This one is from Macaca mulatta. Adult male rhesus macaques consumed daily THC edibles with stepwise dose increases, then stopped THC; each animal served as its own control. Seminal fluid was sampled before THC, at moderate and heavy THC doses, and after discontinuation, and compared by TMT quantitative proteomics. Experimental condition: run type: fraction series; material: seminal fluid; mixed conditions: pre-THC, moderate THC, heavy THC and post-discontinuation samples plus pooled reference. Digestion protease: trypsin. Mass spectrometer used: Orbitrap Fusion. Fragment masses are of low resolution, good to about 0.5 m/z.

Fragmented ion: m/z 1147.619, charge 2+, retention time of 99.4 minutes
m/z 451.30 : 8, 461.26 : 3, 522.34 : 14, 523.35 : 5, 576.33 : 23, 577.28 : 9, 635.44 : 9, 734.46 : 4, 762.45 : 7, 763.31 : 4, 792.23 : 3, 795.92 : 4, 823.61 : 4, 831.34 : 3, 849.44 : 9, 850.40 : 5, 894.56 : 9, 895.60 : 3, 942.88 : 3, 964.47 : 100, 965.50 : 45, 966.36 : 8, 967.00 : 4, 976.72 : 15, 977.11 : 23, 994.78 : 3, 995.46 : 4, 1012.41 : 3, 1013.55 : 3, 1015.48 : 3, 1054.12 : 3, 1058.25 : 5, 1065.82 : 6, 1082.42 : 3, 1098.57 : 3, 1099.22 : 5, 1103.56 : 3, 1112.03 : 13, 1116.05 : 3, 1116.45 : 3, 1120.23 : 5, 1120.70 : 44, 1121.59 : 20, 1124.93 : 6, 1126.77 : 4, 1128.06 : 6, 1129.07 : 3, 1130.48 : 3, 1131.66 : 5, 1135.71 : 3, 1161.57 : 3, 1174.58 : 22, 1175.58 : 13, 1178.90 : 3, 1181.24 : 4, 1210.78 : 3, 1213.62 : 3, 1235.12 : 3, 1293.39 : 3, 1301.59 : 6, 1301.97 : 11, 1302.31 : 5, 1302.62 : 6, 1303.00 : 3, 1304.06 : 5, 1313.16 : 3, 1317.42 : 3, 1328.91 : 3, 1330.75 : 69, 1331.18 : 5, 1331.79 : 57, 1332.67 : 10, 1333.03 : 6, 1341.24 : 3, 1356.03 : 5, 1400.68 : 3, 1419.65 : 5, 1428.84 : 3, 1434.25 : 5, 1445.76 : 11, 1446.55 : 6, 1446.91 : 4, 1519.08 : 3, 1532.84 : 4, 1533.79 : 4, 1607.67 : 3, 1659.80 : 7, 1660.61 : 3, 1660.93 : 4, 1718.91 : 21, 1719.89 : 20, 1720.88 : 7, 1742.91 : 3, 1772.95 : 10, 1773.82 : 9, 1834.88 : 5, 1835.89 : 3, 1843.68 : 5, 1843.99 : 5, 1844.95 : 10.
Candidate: (tmtpro)-GVDWSDPLPEC(cam)VIAK(tmtpro) 99%
Calculated mass: 2293.2273 Da
Intensity explained: 59%
Backbone bonds with an ion: 11 of 14
Precursor neutral mass: 2293.223 Da
Order taken from the database: P7-L8, P9-E10, C11-V12
Matched peaks:
451.30 y1
461.26 b2
522.34 y2
523.35 y2 isotope
576.33 b3
577.28 b3 isotope
635.44 y3
762.45 b4
763.31 b4 isotope
831.34 b5-H2O
849.44 b5
850.40 b5 isotope
894.56 y5
895.60 y5 isotope
964.47 b6
965.50 b6 isotope
967.00 y14++
1120.70 y7
1121.59 y7 isotope
1174.58 b8
1175.58 b8 isotope
1330.75 y9
1400.68 b10
1428.84 y10-NH3
1445.76 y10
1532.84 y11
1533.79 y11 isotope
1659.80 b12
1660.61 b12 isotope
1718.91 y12
1719.89 y12 isotope
1772.95 b13
1773.82 b13 isotope
1843.99 b14